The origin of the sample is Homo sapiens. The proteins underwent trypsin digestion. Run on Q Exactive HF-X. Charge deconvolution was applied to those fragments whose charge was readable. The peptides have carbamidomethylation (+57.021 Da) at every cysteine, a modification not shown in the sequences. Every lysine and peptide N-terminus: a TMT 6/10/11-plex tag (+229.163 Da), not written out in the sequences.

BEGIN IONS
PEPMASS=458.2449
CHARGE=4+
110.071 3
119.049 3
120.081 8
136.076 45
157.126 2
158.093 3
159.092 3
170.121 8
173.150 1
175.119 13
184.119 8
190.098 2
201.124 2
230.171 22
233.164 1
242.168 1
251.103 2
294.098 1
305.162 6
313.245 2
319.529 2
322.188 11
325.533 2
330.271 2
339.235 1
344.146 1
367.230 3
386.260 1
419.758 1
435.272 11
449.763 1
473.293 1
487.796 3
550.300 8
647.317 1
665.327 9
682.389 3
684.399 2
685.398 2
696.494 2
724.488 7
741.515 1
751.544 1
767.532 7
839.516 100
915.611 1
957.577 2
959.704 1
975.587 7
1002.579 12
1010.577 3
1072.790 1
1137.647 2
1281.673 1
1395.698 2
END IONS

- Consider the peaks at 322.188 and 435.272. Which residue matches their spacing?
  A gap of 113.084 fits leucine or isoleucine (L/I), residue mass 113.084.

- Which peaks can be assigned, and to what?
  175.119 (y1 +R) | 322.188 (y2 +F) | 435.272 (y3 +L) | 550.300 (y4 +D) | 665.327 (y5 +D) | 367.230 (b1 +H) | 184.119 (b1^2+) | 724.488 (b2 +K) | 242.168 (b2^3+) | 839.516 (b3 +D) | 1002.579 (b4 +Y) | 1395.698 (b7 +YDD) | 158.093 (y1-NH3) | 305.162 (y2-NH3) | 647.317 (y5-H2O) | 339.235 (a1) | 696.494 (a2) | 344.146 (internal DDL) | 473.293 (internal KD) | 110.071 (imm. H) | 120.081 (imm. F) | 136.076 (imm. Y) | 230.171 (cleaved tag)

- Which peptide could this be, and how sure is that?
  * HKDYYDDLFR	very strong

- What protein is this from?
  Zinc finger protein Rlf (RLF, Q13129), residues 1469 to 1478.

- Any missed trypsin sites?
  1, after K2.